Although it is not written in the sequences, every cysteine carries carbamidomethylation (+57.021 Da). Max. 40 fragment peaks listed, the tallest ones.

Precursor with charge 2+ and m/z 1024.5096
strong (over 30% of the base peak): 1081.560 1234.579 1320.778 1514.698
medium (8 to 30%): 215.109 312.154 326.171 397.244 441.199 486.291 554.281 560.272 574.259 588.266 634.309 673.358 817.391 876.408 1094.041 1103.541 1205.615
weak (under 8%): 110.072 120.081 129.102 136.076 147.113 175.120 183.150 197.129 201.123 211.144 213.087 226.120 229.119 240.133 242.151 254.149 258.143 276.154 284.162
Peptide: LPDVEFLMNLGDW(+31.99)PLEK 85%
Elemental formula: C94H142N20O29S
Calculated monoisotopic mass: 2046.9972 Da
Backbone bonds with an ion: 9 of 16
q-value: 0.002
Fragment ions: 120.081 (immonium F) | 129.102 (y1-H2O) | 147.113 (y1) | 183.150 (a2) | 211.144 (b2) | 258.143 (y2-H2O) | 276.154 (y2) | 312.154 (internal PDV) | 326.171 (b3) | 441.199 (internal PDVE) | 486.291 (y4) | 554.281 (b5) | 588.266 (internal PDVEF) | 876.408 (y7) | 1103.541 (y9) | 1234.579 (y10)

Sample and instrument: Organisms in this study: Homo sapiens and Toxoplasma gondii RH. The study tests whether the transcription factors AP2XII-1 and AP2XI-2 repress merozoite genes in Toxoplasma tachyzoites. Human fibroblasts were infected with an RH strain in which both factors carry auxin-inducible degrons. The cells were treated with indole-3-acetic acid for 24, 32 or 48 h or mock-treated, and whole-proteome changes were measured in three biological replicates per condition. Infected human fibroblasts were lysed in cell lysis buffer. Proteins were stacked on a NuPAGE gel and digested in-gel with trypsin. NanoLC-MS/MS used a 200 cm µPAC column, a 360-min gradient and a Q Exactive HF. Sample details: strain: RH AP2XII-1 mAID / AP2XI-2 mAID; material: infected human foreskin fibroblast cells; genotype: AP2XII-1 and AP2XI-2 conditional double knockdown (auxin-inducible degron); treatment: indole-3-acetic acid (AP2 depletion); time: 48 h; medium: DMEM with 10% fetal bovine serum. The proteins underwent trypsin digestion. Run on Q Exactive HF.